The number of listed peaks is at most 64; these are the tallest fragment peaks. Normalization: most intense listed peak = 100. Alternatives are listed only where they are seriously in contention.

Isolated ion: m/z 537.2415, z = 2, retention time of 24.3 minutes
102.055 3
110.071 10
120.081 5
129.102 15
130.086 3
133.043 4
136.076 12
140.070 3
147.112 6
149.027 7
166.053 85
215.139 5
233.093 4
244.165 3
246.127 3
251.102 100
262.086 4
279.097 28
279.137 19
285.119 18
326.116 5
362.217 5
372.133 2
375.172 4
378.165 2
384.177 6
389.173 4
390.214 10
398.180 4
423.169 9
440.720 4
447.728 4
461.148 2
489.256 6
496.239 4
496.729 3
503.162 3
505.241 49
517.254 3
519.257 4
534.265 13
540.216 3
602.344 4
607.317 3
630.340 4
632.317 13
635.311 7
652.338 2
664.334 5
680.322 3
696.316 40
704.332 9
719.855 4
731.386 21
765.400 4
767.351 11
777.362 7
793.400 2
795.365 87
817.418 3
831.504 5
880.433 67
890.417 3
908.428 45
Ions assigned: 251.102 (a2), 166.053 (y1), 880.433 (a7), 505.241 (parent-CH4SO(2+)), 908.428 (b7), 696.316 (y5), 279.097 (b2), 731.386 (y6-CH4SO), 279.137 (y2), 632.317 (y5-CH4SO), 534.265 (b4), 136.076 (Imm-Y), 635.311 (b5), 215.139 (y2-CH4SO), 133.043 (Imm-C(cam)), 375.172 (y3-CH4SO), 262.086 (internal TC[Carbamidomethyl]), 398.180 (b6(2+)), 389.173 (b6-H2O(2+)), 540.216 (y4), 102.055 (y1-CH4SO), 517.254 (internal VRTC[Carbamidomethyl]), 890.417 (b7-H2O), 607.317 (a5), 378.165 (b3)
Shortlist:
1. DYVRTC[Carbamidomethyl]IM[Oxidation] (0.99)
Share of listed intensity explained: 65% | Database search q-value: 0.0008 | Measured neutral mass: 1072.468 Da | Order not fixed by the main ion series: D1-Y2

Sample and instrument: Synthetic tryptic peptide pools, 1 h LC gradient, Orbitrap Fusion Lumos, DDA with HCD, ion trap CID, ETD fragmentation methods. Sample details: run type: standard; material: synthetic tryptic peptide pool. Fragmentation = HCD. No biological sample was used; the peptides were synthesised.